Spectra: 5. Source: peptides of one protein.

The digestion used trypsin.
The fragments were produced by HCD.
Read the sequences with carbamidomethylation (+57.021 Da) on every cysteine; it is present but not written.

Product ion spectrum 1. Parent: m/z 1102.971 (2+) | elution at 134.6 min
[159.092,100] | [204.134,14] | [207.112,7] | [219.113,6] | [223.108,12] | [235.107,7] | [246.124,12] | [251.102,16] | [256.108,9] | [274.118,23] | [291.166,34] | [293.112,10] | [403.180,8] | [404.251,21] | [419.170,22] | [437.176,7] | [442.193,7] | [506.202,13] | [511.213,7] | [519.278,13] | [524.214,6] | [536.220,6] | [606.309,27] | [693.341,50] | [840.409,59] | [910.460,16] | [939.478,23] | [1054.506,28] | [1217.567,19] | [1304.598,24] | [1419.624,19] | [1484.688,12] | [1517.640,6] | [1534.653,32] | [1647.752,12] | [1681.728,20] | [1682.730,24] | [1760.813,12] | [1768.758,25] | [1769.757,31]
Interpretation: YSWSFDDSYDVFSSDLSGK
Reliability: secure
Not ruled out: none
Fragment ions: y2 +GK 204.134, y3 +S 291.166, y4 +L 404.251, y5 +D 519.278, y6 +S 606.309, y7 +S 693.341, y8 +F 840.409, y9 +V 939.478, y10 +D 1054.506, y11 +Y 1217.567, y12 +S 1304.598, y13 +D 1419.624, y14 +D 1534.653, y15 +F 1681.728, y16 +S 1768.758, b2 +YS 251.102, b4 +WS 524.214, y14-NH3 1517.640, b3-H2O 419.170, b4-H2O 506.202, a2 223.108, int. SF-CO 207.112, int. SF 235.107, int. SW-CO 246.124, int. SW-H2O 256.108, int. SW 274.118, int. SSDL 403.180, immonium W 159.092, y15 isotope 1682.730, y16 isotope 1769.757

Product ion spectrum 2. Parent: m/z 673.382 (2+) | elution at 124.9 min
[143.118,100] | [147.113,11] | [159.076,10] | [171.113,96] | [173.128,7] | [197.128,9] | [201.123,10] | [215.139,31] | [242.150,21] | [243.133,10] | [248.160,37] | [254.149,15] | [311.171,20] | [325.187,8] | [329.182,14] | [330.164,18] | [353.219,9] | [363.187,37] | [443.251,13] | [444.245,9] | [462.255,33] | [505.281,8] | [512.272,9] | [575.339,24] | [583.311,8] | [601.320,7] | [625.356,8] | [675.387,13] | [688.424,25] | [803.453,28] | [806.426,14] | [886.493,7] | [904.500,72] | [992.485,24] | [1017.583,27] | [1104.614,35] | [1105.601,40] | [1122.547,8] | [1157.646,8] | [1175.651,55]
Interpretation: AVASLTDLLVDTK
Reliability: secure
Not ruled out: none
Fragment ions: y1 +K 147.113, y2 +T 248.160, y3 +D 363.187, y4 +V 462.255, y5 +L 575.339, y6 +L 688.424, y7 +D 803.453, y8 +T 904.500, y9 +L 1017.583, y10 +S 1104.614, y11 +A 1175.651, b2 +AV 171.113, b3 +A 242.150, b4 +S 329.182, y4-H2O 444.245, y8-H2O 886.493, y11-H2O 1157.646, b4-H2O 311.171, a2 143.118, int. AS 159.076, int. SL-CO 173.128, int. LT-H2O 197.128, int. SL 201.123, int. LT 215.139, int. LTD 330.164, int. LTDL 443.251

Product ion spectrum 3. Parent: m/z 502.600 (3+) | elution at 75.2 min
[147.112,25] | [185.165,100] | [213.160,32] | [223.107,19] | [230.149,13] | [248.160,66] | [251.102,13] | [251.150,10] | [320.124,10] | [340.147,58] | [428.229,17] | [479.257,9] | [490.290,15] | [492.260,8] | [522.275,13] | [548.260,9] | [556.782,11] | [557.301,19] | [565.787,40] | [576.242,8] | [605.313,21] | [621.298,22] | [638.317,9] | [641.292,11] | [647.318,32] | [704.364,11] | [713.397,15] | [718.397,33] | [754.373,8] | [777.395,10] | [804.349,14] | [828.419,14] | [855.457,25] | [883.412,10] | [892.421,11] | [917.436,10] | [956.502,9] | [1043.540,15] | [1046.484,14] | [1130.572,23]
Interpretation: VLYSSTHLDLETK
Reliability: secure
Not ruled out: none
Fragment ions: y1 +K 147.112, y2 +T 248.160, y4 +LE 490.290, y5 +D 605.313, y6 +L 718.397, y7 +H 855.457, y7(2+) 428.229, y8 +T 956.502, y9 +S 1043.540, y9(2+) 522.275, y10 +S 1130.572, y10(2+) 565.787, y11(2+) +Y 647.318, b2 +VL 213.160, y2-H2O 230.149, y10-H2O(2+) 556.782, y11-H2O(2+) 638.317, a2 185.165, int. YS-CO 223.107, int. YS 251.102, int. HL 251.150, int. HLDL 479.257

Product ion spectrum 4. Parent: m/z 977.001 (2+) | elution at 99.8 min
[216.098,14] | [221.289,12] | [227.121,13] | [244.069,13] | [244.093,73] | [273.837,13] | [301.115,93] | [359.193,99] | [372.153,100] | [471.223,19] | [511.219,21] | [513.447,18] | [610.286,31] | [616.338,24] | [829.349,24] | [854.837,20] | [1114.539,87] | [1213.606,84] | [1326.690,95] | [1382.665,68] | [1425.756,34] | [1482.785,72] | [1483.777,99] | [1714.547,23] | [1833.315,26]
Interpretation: NEGAVGVIVTNGPESGLPDK
Reliability: secure
Not ruled out: none
Fragment ions: y3 +PDK 359.193, y6 +SGL 616.338, y11 1114.539, y12 +V 1213.606, y13 +I 1326.690, y14 +V 1425.756, y15 +G 1482.785, b2 +NE 244.093, b3 +G 301.115, b4 +A 372.153, b5 +V 471.223, b6-NH3 511.219, b7-NH3 610.286, a2 216.098, y15 isotope 1483.777

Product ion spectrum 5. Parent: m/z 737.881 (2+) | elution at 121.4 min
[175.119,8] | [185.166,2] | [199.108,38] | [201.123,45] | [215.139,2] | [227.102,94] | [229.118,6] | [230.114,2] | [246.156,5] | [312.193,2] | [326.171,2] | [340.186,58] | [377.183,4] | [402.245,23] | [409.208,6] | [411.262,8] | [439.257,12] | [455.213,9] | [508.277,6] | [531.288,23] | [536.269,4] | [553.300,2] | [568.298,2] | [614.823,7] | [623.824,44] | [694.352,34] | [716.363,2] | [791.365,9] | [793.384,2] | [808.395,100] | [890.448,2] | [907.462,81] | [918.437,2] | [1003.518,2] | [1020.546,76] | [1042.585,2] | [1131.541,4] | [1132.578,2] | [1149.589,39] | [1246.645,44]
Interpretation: DIPELVNYEGVAR
Reliability: secure
Not ruled out: none
Fragment ions: y1 +R 175.119, y2 +A 246.156, y4 +GV 402.245, y5 +E 531.288, y6 +Y 694.352, y7 +N 808.395, y8 +V 907.462, y9 +L 1020.546, y10 +E 1149.589, y11 +P 1246.645, y11(2+) 623.824, b2 +DI 229.118, b3 +P 326.171, b4 +E 455.213, b5 +L 568.298, y7-NH3 791.365, y9-NH3 1003.518, y11-H2O(2+) 614.823, a2 201.123, int. PE-CO 199.108, int. PE 227.102, int. IPE 340.186, int. VNY 377.183, int. PELV 439.257, int. PELVN 553.300, int. PELVNY 716.363

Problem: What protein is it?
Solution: Component of the Tol biopolymer transport system (Bd2053, Q6MLF8, Bdellovibrio bacteriovorus).

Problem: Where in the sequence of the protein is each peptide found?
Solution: VLYSSTHLDLETK (123-135), YSWSFDDSYDVFSSDLSGK (153-171), NEGAVGVIVTNGPESGLPDK (560-579), DIPELVNYEGVAR (837-849), AVASLTDLLVDTK (853-865).

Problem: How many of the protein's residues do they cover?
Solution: Coverage = 78/974 residues = 8%.